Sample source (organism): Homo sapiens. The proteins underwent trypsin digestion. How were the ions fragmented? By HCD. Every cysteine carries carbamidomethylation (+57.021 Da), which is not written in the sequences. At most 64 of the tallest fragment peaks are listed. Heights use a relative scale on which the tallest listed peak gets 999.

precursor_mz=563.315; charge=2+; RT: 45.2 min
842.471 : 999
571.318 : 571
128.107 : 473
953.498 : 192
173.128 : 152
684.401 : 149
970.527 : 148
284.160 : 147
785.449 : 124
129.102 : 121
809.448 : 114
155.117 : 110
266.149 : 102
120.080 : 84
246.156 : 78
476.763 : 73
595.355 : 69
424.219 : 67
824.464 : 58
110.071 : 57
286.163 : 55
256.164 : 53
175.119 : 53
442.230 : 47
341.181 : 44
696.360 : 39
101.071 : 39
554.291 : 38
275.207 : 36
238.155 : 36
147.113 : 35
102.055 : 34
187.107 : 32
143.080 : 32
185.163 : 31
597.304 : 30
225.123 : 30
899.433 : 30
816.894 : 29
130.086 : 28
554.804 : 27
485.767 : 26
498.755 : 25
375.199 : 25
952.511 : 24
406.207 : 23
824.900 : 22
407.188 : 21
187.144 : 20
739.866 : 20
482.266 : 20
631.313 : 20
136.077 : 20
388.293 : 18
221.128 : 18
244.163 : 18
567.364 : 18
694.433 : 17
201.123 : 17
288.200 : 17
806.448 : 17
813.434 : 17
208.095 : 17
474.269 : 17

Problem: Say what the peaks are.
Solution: y1 = 175.119, y2 = 246.156, y3 = 375.199, y4 = 474.269, y5 = 571.318, y5^2 = 286.163, y6 = 684.401, y7 = 785.449, y8 = 842.471, y9 = 970.527, y9^2 = 485.767, b2 = 284.160, b3 = 341.181, b4 = 442.230, y5-17 = 554.291, y8-18 = 824.464, y9-18 = 952.511, y9-17 = 953.498, y9-18^2 = 476.763, b2-18 = 266.149, b4-18 = 424.219, a1 = 128.107, a2 = 256.164, precursor-17^2 = 554.804, Imm-Q = 101.071, Imm-E = 102.055

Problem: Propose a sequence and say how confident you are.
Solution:
1. [+42.0106]-LQGTLPVEAR (99%)

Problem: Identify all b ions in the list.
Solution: b2, b3 and b4.

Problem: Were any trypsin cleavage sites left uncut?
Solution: None.

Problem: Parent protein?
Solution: Complement C5 (C5, P01031), residues 1129 to 1138.

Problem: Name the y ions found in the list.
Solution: y1, y2, y3, y4, y5, y6, y7, y8 and y9.